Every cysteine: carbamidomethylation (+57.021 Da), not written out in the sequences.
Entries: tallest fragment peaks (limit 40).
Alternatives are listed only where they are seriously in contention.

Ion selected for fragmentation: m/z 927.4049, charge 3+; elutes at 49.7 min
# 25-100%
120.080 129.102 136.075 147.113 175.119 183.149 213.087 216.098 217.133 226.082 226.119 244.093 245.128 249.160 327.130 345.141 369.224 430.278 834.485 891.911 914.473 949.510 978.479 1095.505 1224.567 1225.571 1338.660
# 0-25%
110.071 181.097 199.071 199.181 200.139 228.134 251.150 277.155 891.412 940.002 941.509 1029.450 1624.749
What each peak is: 175.119 -> y1 +R, 430.278 -> y4 +ALA, 834.485 -> y7 +FKE, 949.510 -> y8 +D, 1224.567 -> y10 +CD, 1624.749 -> y14, 891.911 -> y16 2+ +GT, 1095.505 -> y19 2+ +PFY, 244.093 -> b2 +NE, 345.141 -> b3 +T, 226.082 -> b2-H2O, 327.130 -> b3-H2O, 216.098 -> a2, 213.087 -> int DP, 217.133 -> int PF-CO, 245.128 -> int PF, 120.080 -> imm F, 136.075 -> imm Y, 1225.571 -> y10 13C
Call: NETMDPFYGTGDDICDDFKEALAR
Confidence: low
Not ruled out: NETMDPFYGTGNDICDDFKEALAR at M+1 - very low
Another sequence also explains some of the peaks.

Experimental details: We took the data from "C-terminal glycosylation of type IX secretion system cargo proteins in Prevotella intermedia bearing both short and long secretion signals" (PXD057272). organism=Prevotella intermedia ATCC 25611 = DSM 20706. Digested with trypsin. Instrument | Orbitrap Fusion Lumos.